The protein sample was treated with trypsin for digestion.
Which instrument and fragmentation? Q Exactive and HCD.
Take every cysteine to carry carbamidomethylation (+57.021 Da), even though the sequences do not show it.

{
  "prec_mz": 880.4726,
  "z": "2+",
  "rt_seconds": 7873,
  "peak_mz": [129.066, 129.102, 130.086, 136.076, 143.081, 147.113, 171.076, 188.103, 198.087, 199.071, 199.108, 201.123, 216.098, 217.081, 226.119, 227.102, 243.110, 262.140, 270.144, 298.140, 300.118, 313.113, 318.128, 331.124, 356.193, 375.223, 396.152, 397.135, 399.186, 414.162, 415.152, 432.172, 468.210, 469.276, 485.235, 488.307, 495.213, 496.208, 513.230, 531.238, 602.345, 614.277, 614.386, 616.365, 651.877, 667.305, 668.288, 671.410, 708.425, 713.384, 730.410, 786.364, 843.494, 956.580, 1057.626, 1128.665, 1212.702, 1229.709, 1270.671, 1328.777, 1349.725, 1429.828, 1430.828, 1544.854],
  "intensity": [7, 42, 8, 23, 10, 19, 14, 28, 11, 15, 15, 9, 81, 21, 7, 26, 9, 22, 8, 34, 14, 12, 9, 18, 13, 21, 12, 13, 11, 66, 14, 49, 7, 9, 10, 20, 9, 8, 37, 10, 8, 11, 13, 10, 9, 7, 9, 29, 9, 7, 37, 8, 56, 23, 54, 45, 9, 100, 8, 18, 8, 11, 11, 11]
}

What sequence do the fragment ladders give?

A neutral mass of 1758.931 Da follows from the precursor at m/z 880.4726 with charge 2+.

y series read C-terminus first; origin at water plus a proton (19.018):
y1 147.113: +128.095 = K
y2 262.140: +115.027 = D
y3 375.223: +113.083 = L/I
y4 488.307: +113.084 = L/I
y5 616.365: +128.058 = Q
y6 730.410: +114.045 = N
y7 843.494: +113.084 = L/I
y8 956.580: +113.086 = L/I
y9 1057.626: +101.046 = T
y10 1128.665: +71.039 = A
y11 1229.709: +101.044 = T
y12 1328.777: +99.068 = V
y13 1429.828: +101.051 = T
y14 1544.854: +115.026 = D
Whole peptide (MH+) minus the last y ion: 215.08 = a gap that fits N + T, or Q + S (order open)

b series, read from the N-terminus, beginning at a proton (1.007):
b2 216.098: +215.091 = a gap that fits N + T, or Q + S (order open)
b3 331.124: +115.026 = D
b4 432.172: +101.048 = T
b5 531.238: +99.066 = V

The steps fix [215.091]DTVTATLLNQLLDK, where a mass stands for residues that they leave open. Mass does not tell L from I, so L stands for either.

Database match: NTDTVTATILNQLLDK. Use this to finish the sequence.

NT accounts for the 215.091 gap (calc. 215.091).
Calculated mass 1758.936 Da; observed 1758.931 Da.

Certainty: 0.99
Peak assignments: [(129.102, "y1-H2O"), (130.086, "y1-NH3"), (147.113, "y1"), (188.103, "a2"), (198.087, "b2-H2O"), (199.071, "b2-NH3"), (201.123, "internal TV"), (216.098, "b2"), (217.081, "internal TD"), (243.110, "internal NQ"), (262.140, "y2"), (300.118, "internal TDT-H2O"), (313.113, "b3-H2O"), (318.128, "internal TDT"), (331.124, "b3"), (356.193, "internal LNQ"), (375.223, "y3"), (414.162, "b4-H2O"), (432.172, "b4"), (469.276, "internal ILNQ"), (488.307, "y4"), (513.230, "b5-H2O"), (531.238, "b5"), (614.277, "b6-H2O"), (616.365, "y5"), (713.384, "y6-NH3"), (730.410, "y6"), (786.364, "b8-H2O"), (843.494, "y7"), (956.580, "y8"), (1057.626, "y9"), (1128.665, "y10"), (1229.709, "y11"), (1328.777, "y12"), (1429.828, "y13"), (1430.828, "y13 M+1"), (1544.854, "y14")]